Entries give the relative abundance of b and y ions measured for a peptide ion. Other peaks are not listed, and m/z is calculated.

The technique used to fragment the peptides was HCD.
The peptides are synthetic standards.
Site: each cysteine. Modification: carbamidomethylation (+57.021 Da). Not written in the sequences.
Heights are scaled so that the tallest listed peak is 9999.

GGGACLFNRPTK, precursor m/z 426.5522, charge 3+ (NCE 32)
115.050(4963) (b2); 147.113(1647) (y1); 172.072(2981) (b3); 243.109(633) (b4); 248.160(512) (y2); 251.161(56) (y4^2)
308.182(576) (y5^2); 345.213(1727) (y3); 381.716(3745) (y6^2); 403.139(139) (b5); 438.259(5092) (y7^2); 501.314(1213) (y4)
516.224(60) (b6); 518.274(9838) (y8^2); 553.792(2578) (y9^2); 582.303(2018) (y10^2); 610.814(292) (y11^2); 615.357(5102) (y5)
762.426(9999) (y6); 875.510(3332) (y7); 1035.540(580) (y8)

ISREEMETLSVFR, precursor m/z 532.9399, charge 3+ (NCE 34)
175.119(1805) (y1); 201.123(761) (b2); 308.158(165) (b5^2); 322.187(1478) (y2); 357.224(207) (b3); 421.256(1571) (y3)
438.200(146) (b7^2); 486.267(370) (b4); 488.724(222) (b8^2); 508.288(9999) (y4); 615.310(3081) (b5); 621.372(3586) (y5)
722.420(2929) (y6); 742.364(1608) (y12^2); 746.350(2385) (b6); 851.462(890) (y7); 875.393(2746) (b7); 976.440(1719) (b8)

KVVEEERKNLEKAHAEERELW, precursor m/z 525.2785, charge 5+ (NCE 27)
205.097(9999) (y1); 318.181(504) (y2); 499.785(559) (b8^2); 504.260(1483) (y12^3); 564.313(2055) (b14^3); 570.775(746) (y9^2)
585.324(1230) (b5); 634.823(1294) (y10^2); 732.367(2209) (y5); 766.049(2893) (y18^3); 799.072(773) (y19^3); 861.410(829) (y6)

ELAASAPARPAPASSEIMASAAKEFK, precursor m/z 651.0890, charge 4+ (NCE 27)
147.113(649) (y1); 243.134(2446) (b2); 294.181(2015) (y2); 314.171(904) (b3); 390.716(449) (y7^2); 426.235(459) (y8^2)
491.755(785) (y9^2); 548.297(829) (y10^2); 622.356(928) (y5); 640.330(643) (b7); 687.026(6440) (y20^3); 693.393(555) (y6)
699.850(315) (y13^2); 710.705(4567) (y21^3); 711.367(3139) (b8); 739.716(9999) (y22^3); 763.395(6752) (y23^3); 780.425(2293) (y7)
783.895(829) (y15^2); 787.074(8666) (y24^3); 819.414(325) (y16^2); 851.462(2020) (y8); 867.940(347) (y17^2); 982.503(2141) (y9)
1030.036(425) (y20^2); 1095.587(377) (y10)

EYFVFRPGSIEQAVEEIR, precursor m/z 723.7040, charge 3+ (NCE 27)
175.119(607) (y1); 288.203(1140) (y2); 293.113(2895) (b2); 323.182(265) (y5^2); 358.701(99) (y6^2); 417.246(850) (y3)
422.730(259) (y7^2); 440.182(1352) (b3); 487.251(138) (y8^2); 539.250(366) (b4); 543.793(177) (y9^2); 546.288(2978) (y4)
645.357(3752) (y5); 663.330(82) (b11^2); 664.346(1393) (y12^2); 686.318(97) (b5); 716.394(3427) (y6); 727.359(182) (b12^2)
742.397(2425) (y13^2); 762.878(224) (b13^2); 812.412(74) (b14^2); 815.931(9999) (y14^2); 842.420(573) (b6); 844.452(2514) (y7)
865.465(6591) (y15^2); 938.999(9589) (y16^2); 973.495(1204) (y8); 996.494(50) (b8); 1020.531(244) (y17^2); 1083.526(137) (b9)
1086.579(294) (y9); 1196.610(285) (b10); 1325.652(345) (b11); 1327.685(375) (y12); 1453.711(89) (b12)

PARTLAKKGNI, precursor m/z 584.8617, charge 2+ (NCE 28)
246.145(834) (y2); 303.166(561) (y3); 325.198(445) (b3); 369.735(522) (b7^2); 431.261(5024) (y4); 433.782(9999) (b8^2)
462.293(4289) (b9^2); 500.817(577) (y9^2); 519.314(9301) (b10^2); 539.330(886) (b5); 559.356(1058) (y5); 610.367(1847) (b6)
630.393(576) (y6); 738.462(6479) (b7); 844.525(949) (y8); 866.557(2002) (b8); 923.578(1005) (b9)

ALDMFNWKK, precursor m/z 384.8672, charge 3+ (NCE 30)
147.113(2676) (y1); 185.128(2459) (b2); 275.208(3154) (y2); 300.155(844) (b3); 361.703(1520) (y5^2); 427.223(2179) (y6^2)
461.287(2768) (y3); 484.737(2483) (y7^2); 541.279(551) (y8^2); 575.330(4516) (y4); 722.398(9999) (y5); 853.439(1499) (y6)
968.466(1774) (y7)

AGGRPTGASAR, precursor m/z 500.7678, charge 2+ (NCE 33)
129.066(789) (b2); 175.119(3623) (y1); 186.087(391) (b3); 246.156(313) (y2); 330.177(1948) (y7^2); 333.188(277) (y3)
342.188(4047) (b4); 378.193(247) (b9^2); 461.247(780) (y5); 465.249(241) (y10^2); 540.289(576) (b6); 562.294(396) (y6)
597.310(1226) (b7); 659.347(9999) (y7); 668.347(1238) (b8); 755.379(1290) (b9); 826.417(2073) (b10)

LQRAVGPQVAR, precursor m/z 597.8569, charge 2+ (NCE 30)
175.119(9999) (y1); 242.150(2895) (b2); 246.156(1084) (y2); 345.224(697) (y3); 398.251(3933) (b3); 425.748(3178) (b8^2)
475.283(2812) (b9^2); 477.286(2737) (y9^2); 541.315(1019) (y10^2); 568.357(3154) (b5); 570.336(2024) (y5); 625.378(1623) (b6)
627.357(7304) (y6); 726.426(3335) (y7); 797.463(6904) (y8); 850.489(2900) (b8); 949.558(2085) (b9); 1020.595(6015) (b10)